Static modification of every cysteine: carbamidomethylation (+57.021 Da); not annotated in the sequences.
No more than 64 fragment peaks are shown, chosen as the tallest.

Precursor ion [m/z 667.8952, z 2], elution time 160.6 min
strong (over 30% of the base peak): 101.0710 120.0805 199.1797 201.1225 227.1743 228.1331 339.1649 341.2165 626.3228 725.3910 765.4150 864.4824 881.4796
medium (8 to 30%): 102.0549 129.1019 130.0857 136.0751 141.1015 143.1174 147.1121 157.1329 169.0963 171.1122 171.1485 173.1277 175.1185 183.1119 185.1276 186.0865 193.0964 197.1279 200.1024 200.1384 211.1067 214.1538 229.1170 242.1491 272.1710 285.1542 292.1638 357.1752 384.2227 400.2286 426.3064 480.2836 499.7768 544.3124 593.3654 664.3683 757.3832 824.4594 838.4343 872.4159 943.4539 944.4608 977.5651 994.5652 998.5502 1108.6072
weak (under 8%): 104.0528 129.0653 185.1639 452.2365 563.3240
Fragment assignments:
mz,ion
175.1185,y1+
272.1710,y2+
400.2286,y3+
626.3228,y5+
725.3910,y6+
824.4594,y7+
881.4796,y8+
994.5652,y9+
1108.6072,y10+
227.1743,b2+
341.2165,b3+
593.3654,b6-NH3+
199.1797,a2+
285.1542,internal NLG
384.2227,internal NLGV
101.0710,imm. Q
102.0549,imm. E
Rank 1: LLNLGVVPEQPR
How sure: confident
Not ruled out: none in contention
Modified residues: none
Chemical formula: C60H103N17O17
Calculated monoisotopic mass: 1333.7718 Da
Precursor error: +3.0 ppm
Backbone bonds with an ion: 9 of 11
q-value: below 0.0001
Precursor neutral mass: 1333.776 Da
Residues the ladder does not order: P8-E9
Likely interfering peptide: EVQIVTTAMTLK (2+), giving y1+ 147.1121, b2+ 229.1170, b3+ 357.1752, y5+ 563.3240, y6+ 664.3683, y7+ 765.4150, y8+ 864.4824, y9+ 977.5651

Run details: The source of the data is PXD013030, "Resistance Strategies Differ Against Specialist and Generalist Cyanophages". Sample conditions: organism: Synechococcus; treatment: cyanophage infection. Proteolysis: trypsin. Run on Q Exactive, fragmented with HCD.